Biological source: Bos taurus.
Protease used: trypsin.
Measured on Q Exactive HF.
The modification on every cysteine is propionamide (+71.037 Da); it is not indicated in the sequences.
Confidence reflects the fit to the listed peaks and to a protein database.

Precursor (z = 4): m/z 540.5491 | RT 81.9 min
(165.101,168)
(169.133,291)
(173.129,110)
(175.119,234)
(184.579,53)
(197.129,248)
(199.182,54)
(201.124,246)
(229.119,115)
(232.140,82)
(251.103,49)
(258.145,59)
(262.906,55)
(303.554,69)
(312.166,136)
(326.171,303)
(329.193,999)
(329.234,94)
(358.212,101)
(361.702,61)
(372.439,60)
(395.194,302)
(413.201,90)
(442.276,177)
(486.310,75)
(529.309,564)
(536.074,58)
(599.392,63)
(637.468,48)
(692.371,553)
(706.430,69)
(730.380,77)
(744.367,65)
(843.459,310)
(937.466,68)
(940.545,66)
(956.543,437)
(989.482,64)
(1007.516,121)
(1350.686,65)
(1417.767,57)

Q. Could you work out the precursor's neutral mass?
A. Mass (neutral) 2158.167 Da, computed as (m/z − 1.00728) × 4.

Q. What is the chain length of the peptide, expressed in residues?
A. It contains 19 residues.

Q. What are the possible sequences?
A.
1. DLEKPFLLPVESVYSIPGR (prob. 99%)

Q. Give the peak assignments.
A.
165.10: y3(2+)
169.13: internal PV-CO
175.12: y1
197.13: internal PV
201.12: a2
229.12: b2
232.14: y2
251.10: internal YS
258.15: internal EK
312.17: y3-NH3
326.17: internal PVE
329.19: y3
358.21: internal PFL
413.20: internal PVES
442.28: y4
486.31: internal KPFL
529.31: y5
692.37: y6
730.38: b6
843.46: b7
956.54: b8
1007.52: y9

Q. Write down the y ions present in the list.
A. y1, y2, y3, y4, y5, y6 and y9.

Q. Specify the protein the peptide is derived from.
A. Elongation factor Tu, mitochondrial (TUFM, P49410), residues 253 to 271.

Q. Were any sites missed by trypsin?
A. Missed sites: 0.

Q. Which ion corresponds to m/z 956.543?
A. At m/z 956.543: b8, corresponding to the first 8 residues (DLEKPFLL), charge 1+.